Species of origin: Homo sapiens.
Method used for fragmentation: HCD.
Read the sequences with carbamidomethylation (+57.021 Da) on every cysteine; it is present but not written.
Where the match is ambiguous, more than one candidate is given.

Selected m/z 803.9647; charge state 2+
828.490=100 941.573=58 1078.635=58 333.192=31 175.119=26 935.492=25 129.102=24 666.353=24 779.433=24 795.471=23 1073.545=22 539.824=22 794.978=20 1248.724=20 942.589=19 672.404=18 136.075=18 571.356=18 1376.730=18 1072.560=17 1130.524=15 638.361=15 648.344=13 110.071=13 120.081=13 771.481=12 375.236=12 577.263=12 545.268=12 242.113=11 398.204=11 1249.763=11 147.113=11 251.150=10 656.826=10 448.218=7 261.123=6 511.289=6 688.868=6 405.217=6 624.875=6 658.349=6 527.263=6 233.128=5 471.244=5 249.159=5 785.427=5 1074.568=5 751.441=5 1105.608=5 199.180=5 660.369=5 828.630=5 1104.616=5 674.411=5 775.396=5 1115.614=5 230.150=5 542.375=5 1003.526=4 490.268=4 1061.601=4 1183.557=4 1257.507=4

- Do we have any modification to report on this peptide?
  No reportable modification.

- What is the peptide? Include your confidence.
  - TGTVGLHLGVTPSVIR (confidence 99%)

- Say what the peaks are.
  175.119  y1
571.356  y5
672.404  y6
771.481  y7
828.490  y8
941.573  y9
1078.635  y10
539.824  y10^2
1248.724  y12
624.875  y12^2
674.411  y13^2
666.353  b7
779.433  b8
660.369  b14^2
1061.601  y10-NH3
242.113  b3-H2O
398.204  b5-H2O
511.289  b6-H2O
648.344  b7-H2O
1115.614  b12-H2O
638.361  a7
751.441  a8
794.978  parent-H2O^2
251.150  LH internal
110.071  H immonium

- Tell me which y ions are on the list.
  y1, y5, y6, y7, y8, y9, y10, y12 and y13.

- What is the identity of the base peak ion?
  The annotation at m/z 828.490 is y8, which stands for the last 8 residues (GVTPSVIR), charge 1+.

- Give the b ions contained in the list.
  b7, b8 and b14.